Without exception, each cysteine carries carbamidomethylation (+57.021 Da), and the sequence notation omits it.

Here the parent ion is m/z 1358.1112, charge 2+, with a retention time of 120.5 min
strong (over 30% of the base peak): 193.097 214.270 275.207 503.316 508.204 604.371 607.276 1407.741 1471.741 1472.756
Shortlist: {"GYTDAVMDDEFPLSM(+15.99)FFETLDKK": "90%"}
Monoisotopic mass: 2714.2132 Da | Mass error: -2.0 ppm | Intensity explained: 72% | Backbone bonds with an ion: 6 of 22 | Observed mass: 2714.208 Da | Order taken from the database: G1-A5, M7-F11, P12-E18, L20-D21
Peak assignments: 275.207 y2+; 503.316 y4+; 604.371 y5+; 1471.741 y12+; 508.204 b5+; 607.276 b6+; 1407.741 y12-CH4SO+; 193.097 a2+

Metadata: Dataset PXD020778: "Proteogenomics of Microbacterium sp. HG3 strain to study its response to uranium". Taxon: Microbacterium sp. Conditions of this sample: strain: HG3. The sample was digested using trypsin. Instrument | Q Exactive HF.